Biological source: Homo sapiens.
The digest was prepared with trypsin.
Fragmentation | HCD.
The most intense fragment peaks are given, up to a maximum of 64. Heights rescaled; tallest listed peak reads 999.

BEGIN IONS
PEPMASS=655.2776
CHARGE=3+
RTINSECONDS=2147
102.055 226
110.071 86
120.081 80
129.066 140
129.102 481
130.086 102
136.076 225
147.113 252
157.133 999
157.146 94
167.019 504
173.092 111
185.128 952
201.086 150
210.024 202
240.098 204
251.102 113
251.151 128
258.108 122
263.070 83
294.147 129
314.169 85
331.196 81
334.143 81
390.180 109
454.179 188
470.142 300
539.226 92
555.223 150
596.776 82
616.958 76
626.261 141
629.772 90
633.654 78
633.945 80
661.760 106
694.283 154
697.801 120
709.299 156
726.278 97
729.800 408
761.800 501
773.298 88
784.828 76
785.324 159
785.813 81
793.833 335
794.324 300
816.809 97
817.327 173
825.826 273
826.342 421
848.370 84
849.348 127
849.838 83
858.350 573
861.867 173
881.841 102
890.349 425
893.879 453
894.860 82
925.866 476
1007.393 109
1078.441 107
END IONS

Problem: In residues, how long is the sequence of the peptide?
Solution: 16 residues in total.

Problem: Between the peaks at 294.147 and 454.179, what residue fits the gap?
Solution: With a residue mass of 160.031, cysteine (C) with carbamidomethylation matches the gap of 160.032.

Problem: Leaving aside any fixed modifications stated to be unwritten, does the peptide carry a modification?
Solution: Yes. The peptide carries the following: oxidation on M11, carbamidomethylation on C14 and oxidation on M15.

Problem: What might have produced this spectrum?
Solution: {"LAEQAERYDDM[Oxidation]ATC[Carbamidomethyl]M[Oxidation]K": 0.99}

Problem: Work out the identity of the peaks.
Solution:
102.055  imm(E)
129.102  y1-H2O
130.086  y1-NH3
136.076  imm(Y)
147.113  y1
157.133  a2
173.092  int. AT
185.128  b2
201.086  int. AE
240.098  int. EQ-H2O
258.108  int. EQ
263.070  int. DM[Oxidation]
294.147  y2
314.169  b3
390.180  y3-CH4SO
454.179  y3
555.223  y4
626.261  y5
633.945  precursor-CH4SO³⁺
661.760  y10²⁺
694.283  y11-CH4SO²⁺
709.299  y6-CH4SO
726.278  y11²⁺
729.800  y12-CH4SO²⁺
761.800  y12²⁺
773.298  y6
793.833  y13-CH4SO²⁺
825.826  y13²⁺
858.350  y14-CH4SO²⁺
881.841  y14-NH3²⁺
890.349  y14²⁺
925.866  y15²⁺

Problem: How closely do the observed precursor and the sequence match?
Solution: Using the theoretical m/z of 655.2780, one obtains an error of -0.6 ppm.

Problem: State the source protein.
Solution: 14-3-3 protein theta (YWHAQ, P27348), residues 12 to 27.